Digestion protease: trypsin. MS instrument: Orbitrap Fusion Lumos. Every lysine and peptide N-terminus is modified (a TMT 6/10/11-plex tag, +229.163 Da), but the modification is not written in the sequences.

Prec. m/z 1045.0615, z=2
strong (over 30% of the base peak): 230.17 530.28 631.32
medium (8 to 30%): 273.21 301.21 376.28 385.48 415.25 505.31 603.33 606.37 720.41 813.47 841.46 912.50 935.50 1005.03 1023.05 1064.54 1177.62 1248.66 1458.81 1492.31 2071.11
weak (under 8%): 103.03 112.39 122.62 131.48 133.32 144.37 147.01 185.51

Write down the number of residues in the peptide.
The peptide is 15 residues long.

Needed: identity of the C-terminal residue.
Lysine, K.

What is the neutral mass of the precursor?
It comes to 2088.108 Da, via (m/z − 1.00728) × 2.

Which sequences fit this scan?
ANDTPLALENTNTEK [99%]

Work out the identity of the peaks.
530.28 -> b3, 230.17 -> cleaved tag, 631.32 -> b4, 376.28 -> y1, 912.50 -> b7, 1458.81 -> y11, 1064.54 -> y7, 606.37 -> y3, 301.21 -> b1, 813.47 -> a6, 1248.66 -> y9, 841.46 -> b6, 720.41 -> y4, 935.50 -> y6, 273.21 -> a1, 1177.62 -> y8, 603.33 -> a4, 505.31 -> y2, 415.25 -> b2

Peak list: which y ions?
y1, y2, y3, y4, y6, y7, y8, y9 and y11.

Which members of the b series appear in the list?
b1, b2, b3, b4, b6 and b7.